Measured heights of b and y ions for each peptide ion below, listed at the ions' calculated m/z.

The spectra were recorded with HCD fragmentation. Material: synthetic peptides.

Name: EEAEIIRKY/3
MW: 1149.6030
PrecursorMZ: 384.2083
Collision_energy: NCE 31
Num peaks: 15
182.081 44 y1
233.642 3 y3++
259.092 2 b2
290.184 22 y4++
310.176 16 y2
330.130 2 b3
346.726 86 y5++
411.248 39 y6++
446.766 80 y7++
466.277 45 y3
485.272 3 b8++
511.287 6 y8++
579.361 100 y4
692.445 77 y5
821.488 15 y6

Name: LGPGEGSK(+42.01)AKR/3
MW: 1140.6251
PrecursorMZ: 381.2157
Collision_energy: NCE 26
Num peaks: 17
171.113 13 b2
175.119 6 y1
303.214 4 y2
316.198 2 y5++
325.187 9 b4
344.709 17 y6++
374.251 9 y3
409.230 13 y7++
420.217 2 b9++
437.741 89 y8++
486.267 79 y9++
514.778 100 y10++
544.357 4 y4
631.389 4 y5
688.410 23 y6
817.453 4 y7
874.474 15 y8

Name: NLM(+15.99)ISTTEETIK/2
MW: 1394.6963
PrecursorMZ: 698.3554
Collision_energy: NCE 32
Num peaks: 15
147.113 14 y1
228.134 31 b2
260.197 6 y2
361.245 12 y3
375.170 61 b3
488.254 5 b4
490.287 12 y4
584.792 4 y10++
619.330 8 y5
641.334 1 y11++
720.377 14 y6
821.425 25 y7
908.457 100 y8
1021.541 61 y9
1168.577 29 y10

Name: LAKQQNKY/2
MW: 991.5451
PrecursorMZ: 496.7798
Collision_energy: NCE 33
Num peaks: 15
182.081 85 y1
185.128 56 b2
310.176 49 y2
313.223 11 b3
404.719 95 y6++
406.243 23 b7++
424.219 21 y3
440.238 100 y7++
441.282 32 b4
552.278 28 y4
569.341 18 b5
680.336 49 y5
683.383 20 b6
808.431 100 y6
879.468 72 y7

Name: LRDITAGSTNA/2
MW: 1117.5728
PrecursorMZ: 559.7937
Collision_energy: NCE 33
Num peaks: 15
204.098 50 y2
270.192 6 b2
300.179 3 b5++
305.146 11 y3
335.698 4 b6++
364.208 13 b7++
385.219 22 b3
407.725 9 b8++
498.303 15 b4
599.351 44 b5
670.388 69 b6
727.410 100 b7
814.442 60 b8
915.489 49 b9
1029.532 4 b10

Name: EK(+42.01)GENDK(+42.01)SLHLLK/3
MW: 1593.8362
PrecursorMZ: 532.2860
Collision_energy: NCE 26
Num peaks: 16
147.113 12 y1
260.197 8 y2
300.155 6 b2
355.732 3 y6++
373.281 5 y3
440.784 5 y7++
498.298 6 y8++
510.340 8 y4
555.319 19 y9++
619.841 6 y10++
623.424 3 y5
648.351 100 y11++
710.456 12 y6
724.873 1 b12++
733.404 1 y12++
880.561 4 y7

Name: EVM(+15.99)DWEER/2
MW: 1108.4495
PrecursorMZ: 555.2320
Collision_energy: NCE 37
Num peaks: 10
175.119 50 y1
229.118 10 b2
304.162 80 y2
310.145 1 y4++
376.154 2 b3
433.204 77 y3
441.177 2 y6++
619.283 100 y4
734.310 93 y5
881.346 21 y6

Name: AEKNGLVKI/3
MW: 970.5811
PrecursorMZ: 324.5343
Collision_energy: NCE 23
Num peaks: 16
132.102 21 y1
180.136 5 y3++
201.087 26 b2
236.678 6 y4++
250.627 3 b5++
260.197 74 y2
359.265 100 y3
386.258 68 y7++
420.751 4 b8++
443.225 5 b4
450.779 77 y8++
472.349 8 y4
500.246 23 b5
529.371 15 y5
613.330 7 b6
643.414 26 y6

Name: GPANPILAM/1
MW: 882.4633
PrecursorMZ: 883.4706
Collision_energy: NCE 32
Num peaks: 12
150.058 7 y1
155.081 24 b2
221.095 6 y2
226.119 26 b3
334.180 16 y3
340.162 100 b4
437.214 27 b5
544.316 68 y5
550.298 44 b6
658.359 2 y6
663.382 47 b7
734.420 24 b8

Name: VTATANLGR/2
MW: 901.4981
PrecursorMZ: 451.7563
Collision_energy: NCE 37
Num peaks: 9
175.119 15 y1
201.123 21 b2
232.140 10 y2
345.224 9 y3
459.267 25 y4
530.305 40 y5
631.352 59 y6
702.389 100 y7
803.437 39 y8

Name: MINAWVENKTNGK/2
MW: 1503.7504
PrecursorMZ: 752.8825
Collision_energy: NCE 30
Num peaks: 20
147.113 24 y1
204.134 14 y2
245.132 51 b2
318.177 14 y3
359.175 74 b3
419.225 21 y4
430.212 54 b4
538.280 16 y9++
547.320 15 y5
573.799 6 y10++
616.291 7 b5
630.820 64 y11++
661.363 31 y6
687.362 15 y12++
715.360 13 b6
790.405 61 y7
889.474 100 y8
1075.553 75 y9
1146.590 34 y10
1260.633 42 y11

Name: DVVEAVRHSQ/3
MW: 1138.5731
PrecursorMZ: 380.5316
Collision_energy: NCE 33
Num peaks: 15
147.076 45 y1
215.103 35 b2
234.108 35 y2
264.138 2 y4++
313.672 5 y5++
314.171 3 b3
349.191 36 y6++
371.167 14 y3
413.712 61 y7++
453.743 1 b8++
463.246 58 y8++
527.268 23 y4
626.337 25 y5
697.374 100 y6
826.417 57 y7

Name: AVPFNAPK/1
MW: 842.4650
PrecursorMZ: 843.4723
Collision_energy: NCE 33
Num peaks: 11
147.113 4 y1
171.113 2 b2
244.166 31 y2
268.166 5 b3
315.203 18 y3
429.246 16 y4
529.277 4 b5
576.314 5 y5
600.314 15 b6
673.367 100 y6
772.435 2 y7

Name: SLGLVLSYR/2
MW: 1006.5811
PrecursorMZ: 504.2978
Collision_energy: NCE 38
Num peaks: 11
175.119 13 y1
201.123 26 b2
258.145 35 b3
338.182 4 y2
371.229 4 b4
425.214 17 y3
470.297 2 b5
538.298 45 y4
637.367 53 y5
750.451 10 y6
807.472 100 y7